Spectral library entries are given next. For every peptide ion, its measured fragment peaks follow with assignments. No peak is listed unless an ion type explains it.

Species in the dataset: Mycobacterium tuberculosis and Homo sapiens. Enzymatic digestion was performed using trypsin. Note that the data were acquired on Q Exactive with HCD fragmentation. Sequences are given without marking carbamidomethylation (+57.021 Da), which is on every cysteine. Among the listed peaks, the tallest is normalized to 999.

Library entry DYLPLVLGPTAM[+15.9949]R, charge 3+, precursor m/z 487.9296
136.075 648 Y immonium
175.119 435 y1
183.149 534 internal LP-CO
211.143 721 internal LP
251.102 999 a2
279.097 399 b2
296.148 190 y5++
310.212 265 internal PLV
392.180 125 b3
393.186 159 y3
430.238 140 y4-CH4SO
494.238 201 y4
527.293 365 y10-NH3++
584.313 461 y6-CH4SO
591.292 154 y5
648.308 321 y6
697.395 249 y7-CH4SO
761.394 111 y7
796.461 140 b7-H2O
Est. probability: 99%

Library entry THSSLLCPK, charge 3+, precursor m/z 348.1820
110.071 263 H immonium
129.102 955 y1-H2O
130.086 462 y1-NH3
133.043 212 C(cam) immonium
147.112 748 y1
226.154 185 y2-H2O
239.113 767 b2
244.165 999 y2
308.135 125 b3-H2O
326.144 169 b3
387.167 110 y3-NH3
395.166 387 b4-H2O
404.195 492 y3
413.177 168 b4
508.248 171 b5-H2O
517.280 199 y4
526.259 113 b5
Est. probability: 99%